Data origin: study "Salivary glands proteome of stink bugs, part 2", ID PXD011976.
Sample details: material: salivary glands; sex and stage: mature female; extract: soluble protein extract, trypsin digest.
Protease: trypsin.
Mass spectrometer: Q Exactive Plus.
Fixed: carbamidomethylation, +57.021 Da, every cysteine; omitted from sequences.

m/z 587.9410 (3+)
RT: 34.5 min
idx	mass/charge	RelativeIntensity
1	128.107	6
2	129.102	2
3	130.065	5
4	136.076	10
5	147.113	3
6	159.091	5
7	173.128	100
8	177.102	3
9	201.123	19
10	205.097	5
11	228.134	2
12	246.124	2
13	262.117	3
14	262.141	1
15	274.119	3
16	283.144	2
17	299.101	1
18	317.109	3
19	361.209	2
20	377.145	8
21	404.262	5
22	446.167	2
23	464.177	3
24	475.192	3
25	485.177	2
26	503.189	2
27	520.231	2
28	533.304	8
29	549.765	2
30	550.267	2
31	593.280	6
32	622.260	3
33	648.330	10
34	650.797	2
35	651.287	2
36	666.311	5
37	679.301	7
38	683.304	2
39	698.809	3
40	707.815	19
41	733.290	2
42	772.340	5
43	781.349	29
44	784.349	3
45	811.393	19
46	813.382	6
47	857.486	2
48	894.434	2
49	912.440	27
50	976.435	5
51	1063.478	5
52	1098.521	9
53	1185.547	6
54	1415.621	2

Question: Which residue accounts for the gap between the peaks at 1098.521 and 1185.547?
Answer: The residue mass of serine (S) is 87.032, which matches the gap of 87.026.

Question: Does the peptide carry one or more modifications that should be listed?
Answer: No reportable modification.

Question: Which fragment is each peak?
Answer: 147.113 is y1 | 404.262 is y3 | 533.304 is y4 | 648.330 is y5 | 811.393 is y6 | 912.440 is y7 | 1098.521 is y8 | 549.765 is y8(2+) | 1185.547 is y9 | 593.280 is y9(2+) | 650.797 is y10(2+) | 679.301 is y11(2+) | 707.815 is y12(2+) | 781.349 is y13(2+) | 201.123 is b2 | 129.102 is y1-H2O | 894.434 is y7-H2O | 698.809 is y12-H2O(2+) | 772.340 is y13-H2O(2+) | 173.128 is a2 | 177.102 is internal-FG-CO | 205.097 is internal-FG | 246.124 is internal-SW-CO | 262.117 is internal-FGG | 274.119 is internal-SW | 317.109 is internal-GGDS | 377.145 is internal-FGGD | 446.167 is internal-GDSW | 136.076 is Y immonium | 159.091 is W immonium | 550.267 is y8(2+) isotope

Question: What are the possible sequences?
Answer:
1) SIFGGDSWTYDETRK	99%
Probably mixed in: LSYFGEGFEK, charge 2, m/z 588.78; its peaks: 666.311 is y6 | 813.382 is y7 | 976.435 is y8 | 1063.478 is y9